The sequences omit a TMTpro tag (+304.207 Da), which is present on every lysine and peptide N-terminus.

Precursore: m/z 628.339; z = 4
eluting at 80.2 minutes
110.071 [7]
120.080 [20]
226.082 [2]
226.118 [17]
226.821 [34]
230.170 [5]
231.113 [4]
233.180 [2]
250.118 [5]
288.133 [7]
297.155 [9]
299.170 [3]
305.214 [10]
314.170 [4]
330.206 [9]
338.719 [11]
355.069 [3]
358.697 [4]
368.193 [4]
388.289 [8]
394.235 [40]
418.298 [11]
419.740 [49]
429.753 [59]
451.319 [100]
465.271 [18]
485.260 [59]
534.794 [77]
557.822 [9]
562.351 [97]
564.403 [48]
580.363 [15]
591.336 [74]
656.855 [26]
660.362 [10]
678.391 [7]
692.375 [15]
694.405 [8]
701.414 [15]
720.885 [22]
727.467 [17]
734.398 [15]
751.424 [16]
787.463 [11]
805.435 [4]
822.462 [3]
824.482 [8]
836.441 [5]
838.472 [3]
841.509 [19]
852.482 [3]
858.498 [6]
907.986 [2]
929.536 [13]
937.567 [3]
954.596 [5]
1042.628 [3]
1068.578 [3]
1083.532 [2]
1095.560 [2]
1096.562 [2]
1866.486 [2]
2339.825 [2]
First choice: IPADHMVLMAGFTAGNEK (very high, 99%)
Modifications: only the fixed ones
Calculated mass: 2509.3318 Da
Intensity explained: 60%
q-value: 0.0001
Order not fixed by the main ion series: P2-D4, F12-T13
Fragment ions: H immonium (110.071), F immonium (120.080), tag ion (305.214), b1 (418.298), b5^2 (419.740), y1 (451.319), b6^2 (485.260), b7^2 (534.794), y2-H2O (562.351), y2 (580.363), b8^2 (591.336), b9^2 (656.855), b10^2 (692.375), y3 (694.405), b4 (701.414), b11^2 (720.885), y4-NH3 (734.398), y4 (751.424), y5-NH3 (805.435), y5 (822.462), b5 (838.472), b7 (1068.578)

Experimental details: Proteins were digested with trypsin. Analysis was carried out on Orbitrap Fusion Lumos.